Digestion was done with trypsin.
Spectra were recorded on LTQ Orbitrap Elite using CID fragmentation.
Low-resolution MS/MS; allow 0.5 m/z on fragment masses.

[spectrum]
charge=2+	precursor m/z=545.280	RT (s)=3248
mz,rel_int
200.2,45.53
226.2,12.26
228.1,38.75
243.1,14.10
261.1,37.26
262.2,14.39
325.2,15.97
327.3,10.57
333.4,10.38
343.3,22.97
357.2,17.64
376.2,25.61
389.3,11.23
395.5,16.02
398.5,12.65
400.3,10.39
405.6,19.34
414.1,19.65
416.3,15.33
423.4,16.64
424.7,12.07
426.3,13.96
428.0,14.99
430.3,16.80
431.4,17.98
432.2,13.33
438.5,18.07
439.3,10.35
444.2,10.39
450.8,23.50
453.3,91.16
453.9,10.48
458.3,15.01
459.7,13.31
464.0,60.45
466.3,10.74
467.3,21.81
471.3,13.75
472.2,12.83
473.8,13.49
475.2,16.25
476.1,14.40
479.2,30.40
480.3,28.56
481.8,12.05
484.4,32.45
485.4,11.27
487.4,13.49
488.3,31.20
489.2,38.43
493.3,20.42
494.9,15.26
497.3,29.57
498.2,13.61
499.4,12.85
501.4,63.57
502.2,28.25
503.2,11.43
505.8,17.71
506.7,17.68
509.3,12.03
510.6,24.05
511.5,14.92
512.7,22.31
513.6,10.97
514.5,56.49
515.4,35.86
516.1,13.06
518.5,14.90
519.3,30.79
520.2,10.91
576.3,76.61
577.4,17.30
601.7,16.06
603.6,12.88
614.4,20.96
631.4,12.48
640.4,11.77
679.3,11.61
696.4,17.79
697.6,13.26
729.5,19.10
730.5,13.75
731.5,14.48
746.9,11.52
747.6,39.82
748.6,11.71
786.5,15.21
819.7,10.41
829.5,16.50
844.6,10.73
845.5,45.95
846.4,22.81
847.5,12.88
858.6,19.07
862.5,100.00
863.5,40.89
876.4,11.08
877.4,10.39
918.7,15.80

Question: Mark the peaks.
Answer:
m/z 261.1: y2
m/z 376.2: y3
m/z 489.2: y4
m/z 576.3: y5
m/z 747.6: y6
m/z 862.5: y7
m/z 488.3: y8++
m/z 228.1: b2
m/z 343.3: b3
m/z 829.5: b7
m/z 325.2: b3-H2O
m/z 497.3: b4-NH3
m/z 696.4: b6-H2O
m/z 200.2: a2
m/z 577.4: y5 13C
m/z 748.6: y6 13C
m/z 863.5: y7 13C

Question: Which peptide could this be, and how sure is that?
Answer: NLDK(carb)SIDNK
Confidence: 90%

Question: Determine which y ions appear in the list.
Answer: y2, y3, y4, y5, y6, y7 and y8.

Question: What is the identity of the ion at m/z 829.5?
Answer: You are looking at b7 at m/z 829.5, which corresponds to the first 7 residues (NLDKSID), charge 1+.

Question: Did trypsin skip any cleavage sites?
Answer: None were missed.

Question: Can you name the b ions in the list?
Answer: b2, b3 and b7.